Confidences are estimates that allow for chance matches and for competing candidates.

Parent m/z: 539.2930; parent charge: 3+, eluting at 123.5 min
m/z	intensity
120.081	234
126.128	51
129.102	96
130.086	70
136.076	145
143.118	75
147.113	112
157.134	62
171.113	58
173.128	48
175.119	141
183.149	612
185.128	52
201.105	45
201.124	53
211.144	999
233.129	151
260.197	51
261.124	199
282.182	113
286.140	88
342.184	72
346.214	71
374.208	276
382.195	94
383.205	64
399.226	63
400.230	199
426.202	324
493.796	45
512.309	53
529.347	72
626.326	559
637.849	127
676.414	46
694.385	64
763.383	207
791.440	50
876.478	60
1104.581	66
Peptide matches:
#1 MPLAVDLLHPEPQR, probability 99%
Formula: C72H118N20O20S
Share of listed intensity explained: 32%
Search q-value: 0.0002
Species: Caenorhabditis elegans
Precursor neutral mass: 1614.857 Da
Order taken from the database: M1-P2, A4-V5, D6-L8, P10-E11, P12-Q13
Fragment annotation:
120.081	234	unknown
126.128	51	unknown
129.102	96	unknown
130.086	70	unknown
136.076	145	unknown
143.118	75	unknown
147.113	112	unknown
157.134	62	unknown
171.113	58	unknown
173.128	48	unknown
175.119	141	y1+
183.149	612	unknown
185.128	52	unknown
201.105	45	a2+
201.124	53	unknown
211.144	999	unknown
233.129	151	unknown
260.197	51	unknown
261.124	199	unknown
282.182	113	PLA internal
286.140	88	AVD internal
342.184	72	b3+
346.214	71	unknown
374.208	276	unknown
382.195	94	y6++
383.205	64	y3-NH3+
399.226	63	LAVD internal
400.230	199	y3+
426.202	324	unknown
493.796	45	unknown
512.309	53	unknown
529.347	72	unknown
626.326	559	y5+
637.849	127	y11++
676.414	46	unknown
694.385	64	y12++
763.383	207	y6+
791.440	50	unknown
876.478	60	unknown
1104.581	66	y9+

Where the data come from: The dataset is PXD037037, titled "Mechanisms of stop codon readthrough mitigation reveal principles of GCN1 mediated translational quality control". The study's record names Caenorhabditis elegans and Homo sapiens. The enzyme used for digestion was trypsin. Instrument: Q Exactive HF (fragmentation by HCD).